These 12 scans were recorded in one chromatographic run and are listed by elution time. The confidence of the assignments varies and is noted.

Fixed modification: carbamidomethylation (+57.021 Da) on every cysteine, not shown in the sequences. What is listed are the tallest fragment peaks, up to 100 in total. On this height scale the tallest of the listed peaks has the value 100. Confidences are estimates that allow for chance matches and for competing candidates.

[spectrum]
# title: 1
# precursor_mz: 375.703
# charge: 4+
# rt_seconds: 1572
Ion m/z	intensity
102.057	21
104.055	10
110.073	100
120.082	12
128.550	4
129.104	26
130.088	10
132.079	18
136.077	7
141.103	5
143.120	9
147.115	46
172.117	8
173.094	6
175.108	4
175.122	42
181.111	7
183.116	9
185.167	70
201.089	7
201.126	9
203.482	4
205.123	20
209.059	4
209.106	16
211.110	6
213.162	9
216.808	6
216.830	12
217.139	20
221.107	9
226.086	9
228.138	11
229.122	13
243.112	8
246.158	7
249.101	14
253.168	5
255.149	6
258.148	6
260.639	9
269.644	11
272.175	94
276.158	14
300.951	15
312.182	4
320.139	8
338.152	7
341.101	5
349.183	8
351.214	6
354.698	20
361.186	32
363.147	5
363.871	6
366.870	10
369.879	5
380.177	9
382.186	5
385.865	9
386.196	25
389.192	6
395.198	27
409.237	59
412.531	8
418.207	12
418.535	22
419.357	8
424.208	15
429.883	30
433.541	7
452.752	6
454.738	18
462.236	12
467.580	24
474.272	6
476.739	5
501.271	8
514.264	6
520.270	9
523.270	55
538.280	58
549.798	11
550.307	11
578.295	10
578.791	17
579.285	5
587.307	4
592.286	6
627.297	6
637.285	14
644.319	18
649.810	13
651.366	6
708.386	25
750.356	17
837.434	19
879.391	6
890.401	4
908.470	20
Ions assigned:
175.122,y1 +R
272.175,y2 +P
409.237,y3 +H
205.123,y3²⁺
538.280,y4 +E
269.644,y4²⁺
651.366,y5 +I
708.386,y6 +G
354.698,y6²⁺
837.434,y7 +E
908.470,y8 +A
454.738,y8²⁺
523.270,y9²⁺ +H
349.183,y9³⁺
644.319,y11²⁺ +NQ
429.883,y11³⁺
467.580,y12³⁺ +L
213.162,b2 +VL
255.149,y2-NH3
520.270,y4-H2O
260.639,y4-H2O²⁺
514.264,y9-H2O²⁺
578.295,y10-H2O²⁺
578.791,y10-NH3²⁺
185.167,a2
173.094,AE-CO internal
181.111,HA-CO internal
201.089,AE internal
209.106,HA internal
228.138,LN internal
243.112,NQ internal
320.139,HAE-H2O internal
338.152,HAE internal
102.057,Imm-E
110.073,Imm-H
Assignment: VLNQHAEGIEHPR
Chance of being right: 0.99

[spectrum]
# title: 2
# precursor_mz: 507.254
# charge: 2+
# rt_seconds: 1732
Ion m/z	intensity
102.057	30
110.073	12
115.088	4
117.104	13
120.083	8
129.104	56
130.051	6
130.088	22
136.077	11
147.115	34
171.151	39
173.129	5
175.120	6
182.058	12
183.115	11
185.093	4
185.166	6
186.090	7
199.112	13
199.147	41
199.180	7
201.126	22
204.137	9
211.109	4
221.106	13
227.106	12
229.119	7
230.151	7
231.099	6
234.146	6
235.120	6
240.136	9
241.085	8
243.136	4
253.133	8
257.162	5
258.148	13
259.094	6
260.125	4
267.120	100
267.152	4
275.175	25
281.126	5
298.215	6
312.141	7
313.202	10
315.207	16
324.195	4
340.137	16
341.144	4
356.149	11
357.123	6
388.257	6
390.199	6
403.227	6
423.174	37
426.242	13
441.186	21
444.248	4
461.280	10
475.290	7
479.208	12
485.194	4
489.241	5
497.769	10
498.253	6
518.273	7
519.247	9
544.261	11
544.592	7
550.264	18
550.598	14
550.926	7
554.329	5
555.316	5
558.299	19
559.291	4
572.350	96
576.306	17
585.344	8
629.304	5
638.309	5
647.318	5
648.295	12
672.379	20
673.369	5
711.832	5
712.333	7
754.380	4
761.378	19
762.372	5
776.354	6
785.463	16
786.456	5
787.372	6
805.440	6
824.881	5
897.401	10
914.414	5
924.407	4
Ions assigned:
147.115,y1 +K
204.137,y2 +G
275.175,y3 +A
390.199,y4 +D
519.247,y5 +E
260.125,y5²⁺
648.295,y6 +E
761.378,y7 +L
253.133,b2 +VH[Oxidation]
129.104,y1-H2O
130.088,y1-NH3
257.162,y3-H2O
258.148,y3-NH3
897.401,y8-NH3
235.120,b2-H2O
498.253,p-H2O²⁺
102.057,Imm-E
110.073,Imm-H
Assignment: VH[Oxidation]LEEDAGK
Chance of being right: 0.75

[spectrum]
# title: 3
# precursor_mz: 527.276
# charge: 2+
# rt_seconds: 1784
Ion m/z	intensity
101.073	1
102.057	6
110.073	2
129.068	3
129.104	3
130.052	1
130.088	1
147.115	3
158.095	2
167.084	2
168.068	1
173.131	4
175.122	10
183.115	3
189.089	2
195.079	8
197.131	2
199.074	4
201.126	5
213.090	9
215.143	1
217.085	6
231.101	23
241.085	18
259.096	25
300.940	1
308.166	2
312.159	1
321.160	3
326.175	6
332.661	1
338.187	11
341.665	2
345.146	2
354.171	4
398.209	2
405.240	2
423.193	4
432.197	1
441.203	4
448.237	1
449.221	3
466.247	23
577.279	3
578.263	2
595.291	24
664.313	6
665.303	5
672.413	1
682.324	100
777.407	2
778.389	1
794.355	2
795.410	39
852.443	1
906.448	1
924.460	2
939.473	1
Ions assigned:
147.115,y1 +K
672.413,y6
405.240,y7²⁺ +H
794.355,b7
130.088,y1-NH3
217.085,a2
110.073,Imm-H
Assignment: DEHQVNALK
Chance of being right: 0.50

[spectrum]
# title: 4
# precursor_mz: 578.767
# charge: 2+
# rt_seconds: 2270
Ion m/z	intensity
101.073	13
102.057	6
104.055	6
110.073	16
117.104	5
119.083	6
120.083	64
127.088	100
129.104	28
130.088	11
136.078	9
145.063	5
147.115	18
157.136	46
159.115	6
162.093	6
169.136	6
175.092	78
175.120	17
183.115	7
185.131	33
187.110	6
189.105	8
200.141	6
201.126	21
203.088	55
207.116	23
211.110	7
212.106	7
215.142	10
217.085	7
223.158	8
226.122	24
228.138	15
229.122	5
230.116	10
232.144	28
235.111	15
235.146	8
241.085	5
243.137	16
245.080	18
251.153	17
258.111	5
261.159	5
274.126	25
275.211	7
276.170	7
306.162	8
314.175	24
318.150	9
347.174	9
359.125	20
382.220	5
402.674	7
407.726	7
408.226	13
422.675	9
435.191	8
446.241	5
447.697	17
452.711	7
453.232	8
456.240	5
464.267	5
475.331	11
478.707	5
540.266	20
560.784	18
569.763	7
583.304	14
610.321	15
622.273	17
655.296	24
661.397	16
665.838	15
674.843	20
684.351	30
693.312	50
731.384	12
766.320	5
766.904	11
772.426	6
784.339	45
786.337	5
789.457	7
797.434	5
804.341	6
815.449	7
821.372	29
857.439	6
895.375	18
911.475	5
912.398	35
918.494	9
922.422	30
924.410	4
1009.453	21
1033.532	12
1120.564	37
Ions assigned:
175.120,y1 +R
306.162,y2 +M
453.232,y3 +F
540.266,y4 +S
655.296,y5 +D
784.339,y6 +E
912.398,y7 +Q
145.063,b2 +GS
766.320,y6-H2O
895.375,y7-NH3
447.697,y7-H2O²⁺
226.122,b3-H2O
101.073,Imm-Q
102.057,Imm-E
104.055,Imm-M
120.083,Imm-F
Assignment: GSVQEDSFMR via the M+1 peak
Chance of being right: 0.99

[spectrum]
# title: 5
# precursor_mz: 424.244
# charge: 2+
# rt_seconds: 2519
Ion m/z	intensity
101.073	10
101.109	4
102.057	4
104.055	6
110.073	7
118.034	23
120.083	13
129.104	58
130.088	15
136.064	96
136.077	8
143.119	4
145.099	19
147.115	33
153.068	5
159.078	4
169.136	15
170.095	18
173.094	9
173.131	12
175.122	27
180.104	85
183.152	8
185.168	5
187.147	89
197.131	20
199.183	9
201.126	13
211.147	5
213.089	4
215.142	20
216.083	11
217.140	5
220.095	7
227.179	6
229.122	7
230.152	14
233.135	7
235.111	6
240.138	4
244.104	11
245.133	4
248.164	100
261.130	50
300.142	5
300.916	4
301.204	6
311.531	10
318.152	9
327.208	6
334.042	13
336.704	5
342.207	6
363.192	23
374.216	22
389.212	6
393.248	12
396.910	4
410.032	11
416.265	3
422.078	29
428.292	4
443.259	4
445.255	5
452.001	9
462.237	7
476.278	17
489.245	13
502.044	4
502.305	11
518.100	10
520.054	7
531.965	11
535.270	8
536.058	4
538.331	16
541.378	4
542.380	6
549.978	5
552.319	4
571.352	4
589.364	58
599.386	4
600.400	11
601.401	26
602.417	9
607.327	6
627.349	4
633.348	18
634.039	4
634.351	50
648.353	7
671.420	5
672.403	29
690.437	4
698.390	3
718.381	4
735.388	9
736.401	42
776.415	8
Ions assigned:
147.115,y1 +K
389.212,y3 +QN
502.305,y4 +L
718.381,y6 +SE
130.088,y1-NH3
101.109,a1
Assignment: KSELQNK via the M+1 peak
Chance of being right: 0.30

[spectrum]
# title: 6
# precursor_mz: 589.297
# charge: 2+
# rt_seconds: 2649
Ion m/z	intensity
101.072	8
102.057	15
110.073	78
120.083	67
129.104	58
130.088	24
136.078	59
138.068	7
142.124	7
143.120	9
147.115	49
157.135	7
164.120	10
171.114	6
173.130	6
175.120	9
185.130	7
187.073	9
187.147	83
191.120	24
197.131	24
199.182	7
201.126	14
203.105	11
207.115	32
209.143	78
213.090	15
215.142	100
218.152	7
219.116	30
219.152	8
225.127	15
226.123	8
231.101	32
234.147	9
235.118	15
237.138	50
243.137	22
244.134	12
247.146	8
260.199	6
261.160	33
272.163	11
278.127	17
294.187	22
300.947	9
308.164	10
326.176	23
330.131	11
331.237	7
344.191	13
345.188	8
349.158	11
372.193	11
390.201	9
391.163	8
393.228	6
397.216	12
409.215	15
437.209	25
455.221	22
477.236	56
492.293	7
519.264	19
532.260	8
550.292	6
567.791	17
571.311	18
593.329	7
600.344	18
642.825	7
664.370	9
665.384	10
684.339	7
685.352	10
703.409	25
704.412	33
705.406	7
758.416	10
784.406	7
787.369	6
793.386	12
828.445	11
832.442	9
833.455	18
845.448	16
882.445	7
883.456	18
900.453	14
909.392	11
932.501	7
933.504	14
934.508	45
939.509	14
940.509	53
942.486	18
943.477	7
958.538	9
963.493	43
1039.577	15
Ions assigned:
147.115,y1 +K
234.147,y2 +S
397.216,y3 +Y
787.369,y6 +QFD
900.453,y7 +I
278.127,b2 +[Carbamyl]-PH
129.104,y1-H2O
130.088,y1-NH3
882.445,y7-H2O
101.072,Imm-Q
110.073,Imm-H
120.083,Imm-F
136.078,Imm-Y
Assignment: [Carbamyl]-PHIQFDYSK
Chance of being right: 0.70

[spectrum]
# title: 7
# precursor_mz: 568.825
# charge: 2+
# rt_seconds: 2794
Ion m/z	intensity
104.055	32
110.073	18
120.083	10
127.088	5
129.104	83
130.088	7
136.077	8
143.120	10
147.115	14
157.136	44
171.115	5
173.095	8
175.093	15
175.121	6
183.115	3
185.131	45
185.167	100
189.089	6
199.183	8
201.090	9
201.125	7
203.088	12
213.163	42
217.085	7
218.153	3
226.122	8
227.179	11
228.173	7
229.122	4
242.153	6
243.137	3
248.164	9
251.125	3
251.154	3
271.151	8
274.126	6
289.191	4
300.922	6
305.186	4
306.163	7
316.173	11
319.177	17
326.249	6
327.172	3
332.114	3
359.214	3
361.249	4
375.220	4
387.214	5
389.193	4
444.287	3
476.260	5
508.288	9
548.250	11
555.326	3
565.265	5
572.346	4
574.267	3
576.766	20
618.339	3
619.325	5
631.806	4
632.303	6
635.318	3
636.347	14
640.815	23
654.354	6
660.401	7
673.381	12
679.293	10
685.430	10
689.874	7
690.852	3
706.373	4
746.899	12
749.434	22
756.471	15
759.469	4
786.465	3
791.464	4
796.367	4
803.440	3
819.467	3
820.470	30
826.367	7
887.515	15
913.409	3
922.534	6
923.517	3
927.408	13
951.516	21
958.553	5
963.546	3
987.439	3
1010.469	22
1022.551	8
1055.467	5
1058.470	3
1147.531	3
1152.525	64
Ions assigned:
147.115,y1 +K
248.164,y2 +T
361.249,y3 +I
508.288,y4 +M[Oxidation]
636.347,y5 +Q
749.434,y6 +L
375.220,y6²⁺
820.470,y7 +A
951.516,y8 +M
476.260,y8²⁺
1022.551,y9 +A
185.131,b2 +LA
316.173,b3 +M
387.214,b4 +A
129.104,y1-H2O
130.088,y1-NH3
444.287,y4-CH4SO
572.346,y5-CH4SO
618.339,y5-H2O
619.325,y5-NH3
685.430,y6-CH4SO
756.471,y7-CH4SO
803.440,y7-NH3
887.515,y8-CH4SO
958.553,y9-CH4SO
157.136,a2
359.214,a4
274.126,AMA internal
389.193,LQM[Oxidation] internal
104.055,Imm-M
Assignment: LAMALQM[Oxidation]ITK via the M+1 peak
Chance of being right: 0.99

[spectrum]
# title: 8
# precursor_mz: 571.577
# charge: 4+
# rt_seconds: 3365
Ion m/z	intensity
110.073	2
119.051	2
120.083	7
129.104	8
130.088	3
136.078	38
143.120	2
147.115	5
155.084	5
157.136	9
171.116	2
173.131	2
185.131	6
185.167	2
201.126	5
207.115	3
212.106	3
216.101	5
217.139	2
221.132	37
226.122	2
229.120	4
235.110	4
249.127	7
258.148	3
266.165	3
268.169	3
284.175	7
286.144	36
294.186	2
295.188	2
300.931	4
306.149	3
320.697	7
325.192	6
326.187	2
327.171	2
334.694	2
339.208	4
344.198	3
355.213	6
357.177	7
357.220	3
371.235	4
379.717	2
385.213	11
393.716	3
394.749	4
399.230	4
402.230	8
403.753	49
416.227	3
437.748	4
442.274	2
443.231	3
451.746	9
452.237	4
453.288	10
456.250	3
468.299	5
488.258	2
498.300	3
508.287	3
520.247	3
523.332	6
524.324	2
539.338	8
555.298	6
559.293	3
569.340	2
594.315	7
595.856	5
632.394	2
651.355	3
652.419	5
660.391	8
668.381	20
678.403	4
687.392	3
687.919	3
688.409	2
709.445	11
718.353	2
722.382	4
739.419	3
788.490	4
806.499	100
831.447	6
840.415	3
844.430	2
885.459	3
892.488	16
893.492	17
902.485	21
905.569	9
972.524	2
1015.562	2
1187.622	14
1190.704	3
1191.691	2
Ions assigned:
831.447,y8
416.227,y8²⁺
902.485,y9 +A
451.746,y9²⁺
1015.562,y10 +L
508.287,y10²⁺
885.459,y9-NH3
443.231,y9-NH3²⁺
Assignment: ALKMHGGISKDQLATENVAAVK via the M+2 peak
Chance of being right: 0.55

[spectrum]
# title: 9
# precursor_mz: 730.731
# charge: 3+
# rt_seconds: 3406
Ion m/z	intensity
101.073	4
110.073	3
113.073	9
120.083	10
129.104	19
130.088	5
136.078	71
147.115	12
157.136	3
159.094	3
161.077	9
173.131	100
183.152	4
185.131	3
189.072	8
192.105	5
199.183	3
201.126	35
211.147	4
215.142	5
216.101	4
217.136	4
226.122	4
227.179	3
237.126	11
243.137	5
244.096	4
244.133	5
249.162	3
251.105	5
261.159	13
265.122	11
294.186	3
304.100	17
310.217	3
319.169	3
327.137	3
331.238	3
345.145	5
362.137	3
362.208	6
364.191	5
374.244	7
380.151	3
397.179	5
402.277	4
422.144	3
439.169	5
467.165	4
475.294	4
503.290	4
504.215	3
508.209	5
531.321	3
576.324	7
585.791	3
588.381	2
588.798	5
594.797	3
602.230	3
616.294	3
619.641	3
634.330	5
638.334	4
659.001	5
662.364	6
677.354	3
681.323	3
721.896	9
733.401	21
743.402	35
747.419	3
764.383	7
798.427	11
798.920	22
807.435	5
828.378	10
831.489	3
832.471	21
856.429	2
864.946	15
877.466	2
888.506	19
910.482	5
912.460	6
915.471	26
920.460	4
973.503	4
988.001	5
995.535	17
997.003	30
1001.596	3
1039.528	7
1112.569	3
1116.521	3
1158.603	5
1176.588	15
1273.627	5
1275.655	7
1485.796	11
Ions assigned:
147.115,y1 +K
362.208,y3 +SQ
475.294,y4 +L
588.381,y5 +I
831.489,y7 +GW
888.506,y8 +G
1001.596,y9 +I
973.503,b9
594.797,b11²⁺ +NT
129.104,y1-H2O
130.088,y1-NH3
211.147,b2-NH3
585.791,b11-H2O²⁺
101.073,Imm-Q
159.094,Imm-W
Assignment: VKIDDESSVNTIGGWILSQK via the M+1 peak
Chance of being right: 0.90

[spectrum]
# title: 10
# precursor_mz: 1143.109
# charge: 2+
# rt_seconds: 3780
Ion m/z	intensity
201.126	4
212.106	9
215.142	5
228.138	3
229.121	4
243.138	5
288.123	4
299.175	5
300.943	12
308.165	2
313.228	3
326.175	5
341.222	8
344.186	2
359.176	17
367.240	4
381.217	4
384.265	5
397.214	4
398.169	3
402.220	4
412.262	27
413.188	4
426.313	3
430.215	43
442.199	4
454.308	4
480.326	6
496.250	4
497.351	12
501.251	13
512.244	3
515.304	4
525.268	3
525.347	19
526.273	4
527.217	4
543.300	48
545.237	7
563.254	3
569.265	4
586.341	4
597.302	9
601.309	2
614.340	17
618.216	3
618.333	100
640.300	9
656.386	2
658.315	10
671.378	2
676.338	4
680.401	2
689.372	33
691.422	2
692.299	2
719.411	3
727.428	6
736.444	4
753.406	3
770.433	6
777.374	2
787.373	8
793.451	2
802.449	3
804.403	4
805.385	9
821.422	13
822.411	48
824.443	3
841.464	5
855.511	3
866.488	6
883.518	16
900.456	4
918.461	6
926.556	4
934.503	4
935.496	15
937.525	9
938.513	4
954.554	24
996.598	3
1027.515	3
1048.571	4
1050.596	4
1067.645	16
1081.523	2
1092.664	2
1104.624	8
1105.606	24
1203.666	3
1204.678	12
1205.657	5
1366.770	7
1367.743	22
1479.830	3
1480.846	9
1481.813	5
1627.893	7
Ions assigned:
381.217,y3 +SFK
496.250,y4 +N[Deamidated]
597.302,y5 +T
822.411,y7 +PQ
935.496,y8 +L
1048.571,y9 +I
1105.606,y10 +G
1204.678,y11 +V
1367.743,y12 +Y
1480.846,y13 +I
1627.893,y14 +F
243.138,b2 +EI
344.186,b3 +T
658.315,b7
805.385,b8 +F
918.461,b9 +I
1081.523,b10 +Y
804.403,y7-H2O
841.464,y15-NH3²⁺
326.175,b3-H2O
397.214,b4-H2O
512.244,b5-H2O
569.265,b6-H2O
640.300,b7-H2O
787.373,b8-H2O
900.456,b9-H2O
215.142,a2
288.123,TAD internal
442.199,PQTN[Deamidated] internal
Assignment: EITADGAFIYVGILPQTN[Deamidated]SFK
Chance of being right: 0.98

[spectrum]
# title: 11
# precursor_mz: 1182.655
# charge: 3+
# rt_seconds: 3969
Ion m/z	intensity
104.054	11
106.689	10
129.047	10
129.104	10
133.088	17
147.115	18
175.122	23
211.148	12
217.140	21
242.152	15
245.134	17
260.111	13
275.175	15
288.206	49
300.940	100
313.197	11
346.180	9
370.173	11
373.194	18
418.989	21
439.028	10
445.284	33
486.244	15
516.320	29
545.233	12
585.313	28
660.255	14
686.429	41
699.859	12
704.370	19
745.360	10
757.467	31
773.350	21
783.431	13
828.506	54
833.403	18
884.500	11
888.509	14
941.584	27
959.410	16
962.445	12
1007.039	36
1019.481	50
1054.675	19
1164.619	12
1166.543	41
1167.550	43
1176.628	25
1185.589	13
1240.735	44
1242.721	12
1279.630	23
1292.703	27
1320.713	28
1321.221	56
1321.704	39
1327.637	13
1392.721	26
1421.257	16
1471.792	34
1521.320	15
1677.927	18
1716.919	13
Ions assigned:
175.122,y1 +R
288.206,y2 +I
833.403,y7
962.445,y8 +E
1019.481,y9 +G
1166.543,y10 +F
1279.630,y11 +L
1392.721,y12 +I
1292.703,y23²⁺
1321.221,y24²⁺ +G
1471.792,y27²⁺ +TSI
1521.320,y28²⁺ +V
245.134,b2 +ML
346.180,b3 +T
704.370,b7
1421.257,b27²⁺
486.244,b5-H2O
585.313,b6-H2O
217.140,a2
1176.628,p-NH3³⁺
104.054,Imm-M
1167.550,y10 isotope
Assignment: MLTGTVTSIGPQAISQ[Deamidated]KDPIIILFGEEATEDIR via the M+1 peak
Chance of being right: 0.45
Other contenders: MLTGTVTSIGPQ[Deamidated]AISQKDPIIILFGEEATEDIR via the M+1 peak, 0.40

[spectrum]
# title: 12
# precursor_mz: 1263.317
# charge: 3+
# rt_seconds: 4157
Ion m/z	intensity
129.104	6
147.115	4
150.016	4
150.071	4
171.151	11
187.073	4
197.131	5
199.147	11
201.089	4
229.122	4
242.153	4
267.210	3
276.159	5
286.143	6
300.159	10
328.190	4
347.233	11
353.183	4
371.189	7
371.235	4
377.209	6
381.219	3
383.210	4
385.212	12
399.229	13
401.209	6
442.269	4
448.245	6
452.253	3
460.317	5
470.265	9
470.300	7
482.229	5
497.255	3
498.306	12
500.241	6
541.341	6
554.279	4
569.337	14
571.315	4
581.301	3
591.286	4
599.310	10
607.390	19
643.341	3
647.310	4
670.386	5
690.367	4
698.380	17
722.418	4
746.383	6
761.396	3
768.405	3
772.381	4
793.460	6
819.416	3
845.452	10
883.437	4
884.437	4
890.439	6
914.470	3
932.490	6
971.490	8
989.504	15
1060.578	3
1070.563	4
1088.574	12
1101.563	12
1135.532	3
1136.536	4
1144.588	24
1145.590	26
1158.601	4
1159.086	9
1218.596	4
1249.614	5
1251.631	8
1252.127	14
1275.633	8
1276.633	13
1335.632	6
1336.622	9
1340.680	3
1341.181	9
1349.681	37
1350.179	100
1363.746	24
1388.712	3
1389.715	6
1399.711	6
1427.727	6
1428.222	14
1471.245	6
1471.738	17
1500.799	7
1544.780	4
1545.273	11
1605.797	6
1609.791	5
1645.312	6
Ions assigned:
147.115,y1 +K
347.233,y3 +TV
460.317,y4 +L
607.390,y5 +F
722.418,y6 +D
793.460,y7 +A
1363.746,y12
1500.799,y13 +H
1101.563,y19²⁺
1159.086,y20²⁺ +N[Deamidated]
1252.127,y21²⁺ +W
1350.179,y23²⁺ +PV
1399.711,y24²⁺ +V
1428.222,y25²⁺ +G
1471.738,y26²⁺ +S
1545.273,y27²⁺ +F
1609.791,y28²⁺ +E
1645.312,y29²⁺ +A
199.147,b2 +VV
328.190,b3 +E
385.212,b4 +G
569.337,b6 +LA
698.380,b7 +E
845.452,b8 +F
932.490,b9 +S
989.504,b10 +G
1088.574,b11 +V
129.104,y1-H2O
1341.181,y23-H2O²⁺
914.470,b9-H2O
971.490,b10-H2O
1070.563,b11-H2O
171.151,a2
541.341,a6
670.386,a7
1060.578,a11
187.073,EG internal
197.131,VP internal
201.089,AE internal
229.122,VE internal
242.153,GLA internal
286.143,VEG internal
300.159,EGL internal
383.210,PVW internal
399.229,VEGL internal
Assignment: VVEGLAEFSGVPVWN[Deamidated]GLTDEWHPTQMIADFLTVK via the M+1 peak
Chance of being right: 0.90

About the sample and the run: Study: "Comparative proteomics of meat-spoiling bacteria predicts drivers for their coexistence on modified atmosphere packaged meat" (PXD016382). The sample: material: bacterial cells; medium: meat simulation medium; time: exponential growth phase. Enzyme: trypsin. Fragmentation: HCD; instrument: Q Exactive HF-X.